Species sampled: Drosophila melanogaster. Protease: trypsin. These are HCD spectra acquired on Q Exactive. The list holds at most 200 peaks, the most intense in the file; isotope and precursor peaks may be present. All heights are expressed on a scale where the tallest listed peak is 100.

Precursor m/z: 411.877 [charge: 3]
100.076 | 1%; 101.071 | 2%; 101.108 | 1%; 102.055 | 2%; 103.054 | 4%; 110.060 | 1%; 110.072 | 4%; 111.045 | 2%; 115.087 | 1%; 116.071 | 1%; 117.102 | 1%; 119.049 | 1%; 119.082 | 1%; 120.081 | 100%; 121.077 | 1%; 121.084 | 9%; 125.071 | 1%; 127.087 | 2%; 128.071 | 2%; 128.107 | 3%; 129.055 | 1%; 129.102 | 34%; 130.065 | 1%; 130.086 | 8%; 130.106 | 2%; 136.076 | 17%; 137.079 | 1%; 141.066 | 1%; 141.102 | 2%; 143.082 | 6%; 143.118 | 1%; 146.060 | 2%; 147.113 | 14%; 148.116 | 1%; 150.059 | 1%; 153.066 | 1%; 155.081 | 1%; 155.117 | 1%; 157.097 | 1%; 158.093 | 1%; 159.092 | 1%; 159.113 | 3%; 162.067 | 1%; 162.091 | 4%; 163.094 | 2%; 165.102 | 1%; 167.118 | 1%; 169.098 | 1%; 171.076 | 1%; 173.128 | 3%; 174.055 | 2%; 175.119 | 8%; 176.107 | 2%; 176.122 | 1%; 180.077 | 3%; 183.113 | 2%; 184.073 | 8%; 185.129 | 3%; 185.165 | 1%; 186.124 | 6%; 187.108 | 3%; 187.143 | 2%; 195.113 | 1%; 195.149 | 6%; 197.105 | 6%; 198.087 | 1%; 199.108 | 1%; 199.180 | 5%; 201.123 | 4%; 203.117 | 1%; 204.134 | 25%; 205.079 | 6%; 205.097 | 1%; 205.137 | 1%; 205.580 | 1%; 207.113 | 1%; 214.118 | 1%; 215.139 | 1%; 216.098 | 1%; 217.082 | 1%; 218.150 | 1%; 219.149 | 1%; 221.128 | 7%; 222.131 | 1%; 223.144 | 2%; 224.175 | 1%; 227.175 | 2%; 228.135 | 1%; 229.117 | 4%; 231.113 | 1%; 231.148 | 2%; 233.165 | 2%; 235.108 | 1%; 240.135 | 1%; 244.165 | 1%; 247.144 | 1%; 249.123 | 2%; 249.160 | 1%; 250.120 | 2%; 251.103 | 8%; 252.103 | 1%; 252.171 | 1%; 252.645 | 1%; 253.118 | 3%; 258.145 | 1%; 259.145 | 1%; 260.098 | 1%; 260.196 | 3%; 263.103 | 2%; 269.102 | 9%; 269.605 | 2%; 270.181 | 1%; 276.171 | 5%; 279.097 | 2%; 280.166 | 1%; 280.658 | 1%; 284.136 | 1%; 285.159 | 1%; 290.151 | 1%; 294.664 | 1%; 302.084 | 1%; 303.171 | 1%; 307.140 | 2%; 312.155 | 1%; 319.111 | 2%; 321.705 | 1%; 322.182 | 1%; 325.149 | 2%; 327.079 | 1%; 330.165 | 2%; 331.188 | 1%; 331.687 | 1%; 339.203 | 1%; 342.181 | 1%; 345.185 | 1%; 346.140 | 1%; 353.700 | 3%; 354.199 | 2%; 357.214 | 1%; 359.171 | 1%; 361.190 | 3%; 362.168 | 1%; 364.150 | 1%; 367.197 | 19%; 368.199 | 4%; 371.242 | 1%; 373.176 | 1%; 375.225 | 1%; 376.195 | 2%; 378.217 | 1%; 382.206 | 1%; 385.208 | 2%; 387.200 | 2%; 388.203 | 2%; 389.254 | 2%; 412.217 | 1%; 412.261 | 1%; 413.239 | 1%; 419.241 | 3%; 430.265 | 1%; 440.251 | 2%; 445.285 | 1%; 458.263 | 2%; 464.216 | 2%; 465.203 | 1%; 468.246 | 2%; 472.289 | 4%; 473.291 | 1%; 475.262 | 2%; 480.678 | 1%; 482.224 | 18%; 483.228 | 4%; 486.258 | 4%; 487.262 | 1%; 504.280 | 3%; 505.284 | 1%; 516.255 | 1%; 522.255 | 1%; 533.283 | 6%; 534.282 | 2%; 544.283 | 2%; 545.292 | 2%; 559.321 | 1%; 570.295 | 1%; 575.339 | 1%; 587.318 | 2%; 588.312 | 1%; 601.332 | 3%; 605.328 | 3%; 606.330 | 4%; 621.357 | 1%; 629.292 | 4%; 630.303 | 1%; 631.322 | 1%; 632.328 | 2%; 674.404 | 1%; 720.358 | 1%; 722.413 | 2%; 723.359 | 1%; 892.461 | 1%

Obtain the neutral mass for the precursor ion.
1232.609 Da, which is the difference m/z − 1.00728 multiplied by 3.

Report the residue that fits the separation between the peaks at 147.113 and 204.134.
They sit 57.021 apart, and that matches glycine (G) (residue mass 57.021).

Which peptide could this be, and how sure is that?
FKLDTFDYGK (0.99)

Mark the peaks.
147.113 is y1, 204.134 is y2, 367.197 is y3, 482.224 is y4, 629.292 is y5, 276.171 is b2, 389.254 is b3, 504.280 is b4, 252.645 is b4(2+), 605.328 is b5, 303.171 is b5(2+), 129.102 is y1-H2O, 130.086 is y1-NH3, 187.108 is y2-NH3, 464.216 is y4-H2O, 259.145 is b2-NH3, 371.242 is b3-H2O, 186.124 is b3-H2O(2+), 587.318 is b5-H2O, 201.123 is LD-CO internal, 217.082 is DT internal, 221.128 is TF-CO internal, 229.117 is LD internal, 231.113 is TF-H2O internal, 235.108 is FD-CO internal, 249.123 is TF internal, 251.103 is DY-CO internal, 263.103 is FD internal, 279.097 is DY internal, 312.155 is LDT-H2O internal, 330.165 is LDT internal, 346.140 is DTF-H2O internal, 357.214 is KLD internal, 364.150 is DTF internal, 458.263 is KLDT internal, 101.108 is Imm-K, 120.081 is Imm-F, 136.076 is Imm-Y, 121.084 is Imm-F iso1, 130.106 is y1-H2O iso1, 137.079 is Imm-Y iso1, 148.116 is y1 iso1, 205.137 is y2 iso1, 222.131 is TF-CO internal iso1, 252.103 is DY-CO internal iso1, 368.199 is y3 iso1, 483.228 is y4 iso1, 505.284 is b4 iso1

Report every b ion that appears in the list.
b2, b3, b4 and b5.

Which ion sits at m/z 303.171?
Assignment for m/z 303.171: b5(2+), i.e. the first 5 residues (FKLDT), charge 2+.

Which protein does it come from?
ATPase family AAA domain-containing protein 3A homolog (bor, Q9VEX6), residues 510 to 519.

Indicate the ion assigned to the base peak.
m/z 120.081 represents Imm-F, namely the immonium ion of phenylalanine.